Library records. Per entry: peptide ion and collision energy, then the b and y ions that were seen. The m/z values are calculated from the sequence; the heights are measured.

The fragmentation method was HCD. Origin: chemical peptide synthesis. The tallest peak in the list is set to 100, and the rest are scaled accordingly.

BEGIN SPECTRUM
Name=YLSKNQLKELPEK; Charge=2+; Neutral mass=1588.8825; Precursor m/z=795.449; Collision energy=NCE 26
m/z  rel_int  ion
147.113  8  y1
276.155  4  y2
277.155  17  b2
364.187  7  b3
373.208  100  y3
486.292  27  y4
492.282  7  b4
552.806  2  b9^2+
606.325  6  b5
609.348  5  b10^2+
613.859  15  y10^2+
615.335  12  y5
657.375  79  y11^2+
657.874  36  b11^2+
713.917  18  y12^2+
722.396  19  b12^2+
734.383  7  b6
743.430  9  y6
847.467  8  b7
856.514  10  y7
975.562  5  b8
984.572  9  y8
1098.615  27  y9
1104.605  19  b9
1217.689  53  b10
1226.710  4  y10
1313.742  17  y11
1314.742  7  b11
END SPECTRUM

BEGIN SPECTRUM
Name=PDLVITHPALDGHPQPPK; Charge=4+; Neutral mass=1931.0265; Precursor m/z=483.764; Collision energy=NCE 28
m/z  rel_int  ion
147.113  9  y1
171.113  4  y3^2+
213.087  54  b2
244.166  9  y2
283.668  51  y5^2+
326.171  30  b3
341.218  70  y3
352.198  11  y6^2+
380.709  37  y7^2+
386.208  59  y11^3+
388.719  25  b7^2+
425.239  22  b4
431.895  8  y12^3+
437.245  1  b8^2+
438.222  4  y8^2+
456.242  15  b13^3+
465.577  10  y13^3+
469.277  2  y4
472.764  7  b9^2+
494.764  11  y9^2+
503.272  33  y14^3+
530.283  17  y10^2+
531.279  55  b15^3+
536.295  34  y15^3+
538.324  7  b5
563.630  6  b16^3+
566.330  46  y5
573.990  31  y16^3+
578.809  100  y11^2+
586.819  10  b11^2+
612.332  26  y17^3+
615.330  8  b12^2+
639.371  11  b6
647.339  11  y12^2+
683.859  8  b13^2+
697.862  17  y13^2+
754.404  26  y14^2+
760.410  5  y7
776.430  7  b7
796.415  6  b15^2+
803.939  13  y15^2+
875.437  3  y8
988.521  3  y9
1059.558  2  y10
1156.611  7  y11
1229.652  3  b12
END SPECTRUM

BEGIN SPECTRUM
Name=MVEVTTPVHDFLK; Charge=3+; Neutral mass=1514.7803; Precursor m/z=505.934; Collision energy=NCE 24
m/z  rel_int  ion
147.113  32  y1
231.116  41  b2
360.159  12  b3
428.240  37  y7^2+
478.764  25  y8^2+
497.755  10  b9^2+
529.287  35  y9^2+
578.822  29  y10^2+
643.343  100  y11^2+
659.351  24  y5
692.877  39  y12^2+
855.472  44  y7
1057.568  15  y9
END SPECTRUM